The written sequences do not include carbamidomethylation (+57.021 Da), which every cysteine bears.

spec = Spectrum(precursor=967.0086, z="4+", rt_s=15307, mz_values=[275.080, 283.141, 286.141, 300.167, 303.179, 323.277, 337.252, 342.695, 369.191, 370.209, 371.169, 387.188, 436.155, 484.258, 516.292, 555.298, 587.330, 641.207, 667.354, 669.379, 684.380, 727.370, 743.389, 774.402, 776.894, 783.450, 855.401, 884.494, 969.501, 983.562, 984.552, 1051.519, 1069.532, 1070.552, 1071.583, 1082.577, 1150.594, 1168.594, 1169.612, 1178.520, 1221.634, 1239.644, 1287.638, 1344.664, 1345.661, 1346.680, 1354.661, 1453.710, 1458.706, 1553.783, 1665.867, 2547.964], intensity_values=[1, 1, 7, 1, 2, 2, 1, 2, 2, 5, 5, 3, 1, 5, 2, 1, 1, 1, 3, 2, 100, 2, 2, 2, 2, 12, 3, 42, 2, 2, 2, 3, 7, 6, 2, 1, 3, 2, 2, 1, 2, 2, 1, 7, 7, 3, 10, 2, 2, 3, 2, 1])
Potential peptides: {"SPWLAGNELTVADVVLWSVLQQIGGCSVTVPANVQR picked at isotope +1": 0.85}
Mods: only the fixed ones
Formula: C172H275N47O52S
Source protein: Aminoacyl tRNA synthase complex-interacting multifunctional protein 2 (AIMP2, Q13155)
Location: 266-301
Order taken from the database: S1-W3, G6-E8, L9-T10, V15-L16, W17-I23, G25-S27, N33-V34, Q35-R36
Peak labels: internal GGC = 275.08; internal PAN = 283.14; internal VAD = 286.14; y2 = 303.18; y6++ = 342.70; internal LQQ = 370.21; b3 = 371.17; internal TVAD = 387.19; b4 = 484.26; y4 = 516.29; b5 = 555.30; y5 = 587.33; y6-NH3 = 667.35; y6 = 684.38; y7 = 783.45; b8 = 855.40; y8 = 884.49; y9 = 983.56; b10-H2O = 1051.52; b10 = 1069.53; b11-H2O = 1150.59; b11 = 1168.59; b12-H2O = 1221.63; b12 = 1239.64; y12 = 1287.64; y13 = 1344.66; y13 13C = 1345.66; b13 = 1354.66; b14 = 1453.71; b16 = 1665.87

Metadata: Sample species: Homo sapiens. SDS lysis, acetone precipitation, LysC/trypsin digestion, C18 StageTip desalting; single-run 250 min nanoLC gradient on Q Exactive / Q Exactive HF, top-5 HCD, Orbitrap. Conditions of this sample: material: cell line; strain: OVKATE. Protease for the digest: trypsin. Method used for fragmentation: HCD.